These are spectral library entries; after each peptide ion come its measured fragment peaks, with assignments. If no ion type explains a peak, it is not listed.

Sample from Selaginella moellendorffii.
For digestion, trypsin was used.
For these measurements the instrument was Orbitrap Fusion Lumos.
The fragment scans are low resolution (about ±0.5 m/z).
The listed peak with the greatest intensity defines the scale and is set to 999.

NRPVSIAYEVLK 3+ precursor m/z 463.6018
253.30 | 71 [b2-H2O]
260.37 | 57 [y2]
325.48 | 328 [b6-H2O++]
334.41 | 311 [b6++]
361.80 | 300 [y6++]
369.95 | 999 [b7++]
418.34 | 205 [y7++]
451.67 | 226 [b8++]
488.42 | 135 [y4]
515.96 | 54 [b9++]
536.44 | 290 [b5-H2O]
537.47 | 120 [b5-H2O isotope]
554.45 | 408 [b5]
555.46 | 144 [b5 isotope]
565.65 | 181 [b10++]
621.85 | 194 [b11++]
651.52 | 903 [y5]
652.52 | 462 [y5 isotope]
667.55 | 407 [b6]
668.53 | 157 [b6 isotope]
722.58 | 879 [y6]
723.55 | 392 [y6 isotope]
738.61 | 86 [b7]
Assignment confidence: confident, 99%